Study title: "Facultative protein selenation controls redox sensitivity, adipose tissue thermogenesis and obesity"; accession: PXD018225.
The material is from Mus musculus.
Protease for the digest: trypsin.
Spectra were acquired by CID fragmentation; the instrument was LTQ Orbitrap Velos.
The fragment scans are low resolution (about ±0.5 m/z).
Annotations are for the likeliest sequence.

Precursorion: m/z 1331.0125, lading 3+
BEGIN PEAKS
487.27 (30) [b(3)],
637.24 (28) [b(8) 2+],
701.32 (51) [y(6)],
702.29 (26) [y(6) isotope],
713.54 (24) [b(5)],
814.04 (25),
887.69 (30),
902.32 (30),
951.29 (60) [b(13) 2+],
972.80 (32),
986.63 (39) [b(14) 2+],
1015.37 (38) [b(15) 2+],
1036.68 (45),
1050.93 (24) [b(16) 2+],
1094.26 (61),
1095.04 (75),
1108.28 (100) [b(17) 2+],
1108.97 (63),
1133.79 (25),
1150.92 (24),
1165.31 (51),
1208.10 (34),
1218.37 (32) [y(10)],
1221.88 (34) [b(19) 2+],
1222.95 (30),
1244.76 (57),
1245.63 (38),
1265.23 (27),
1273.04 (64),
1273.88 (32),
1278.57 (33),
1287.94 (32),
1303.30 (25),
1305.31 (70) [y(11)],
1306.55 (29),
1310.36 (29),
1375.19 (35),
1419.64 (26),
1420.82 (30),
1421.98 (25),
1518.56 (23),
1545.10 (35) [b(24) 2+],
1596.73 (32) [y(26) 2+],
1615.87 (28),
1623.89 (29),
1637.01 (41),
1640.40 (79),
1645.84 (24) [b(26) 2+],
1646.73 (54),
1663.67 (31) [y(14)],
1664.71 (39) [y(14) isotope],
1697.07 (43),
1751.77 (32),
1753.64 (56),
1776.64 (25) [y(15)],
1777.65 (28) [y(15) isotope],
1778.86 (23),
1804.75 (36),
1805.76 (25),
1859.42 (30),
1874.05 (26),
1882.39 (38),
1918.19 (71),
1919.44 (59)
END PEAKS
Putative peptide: [+229.1629]-SAVLISS[+27.9949]K[+229.1629]PGC[+125.0477]FVAGADINMLSSC[+125.0477]TTPQEATR
Posterior probability: 15%
Competing matches: [+229.1629]-SAVLIS[+27.9949]SK[+229.1629]PGC[+125.0477]FVAGADINMLSSC[+125.0477]TTPQEATR (confidence 10%)
The site of the modification is ambiguous.
Observed mass: 3990.016 Da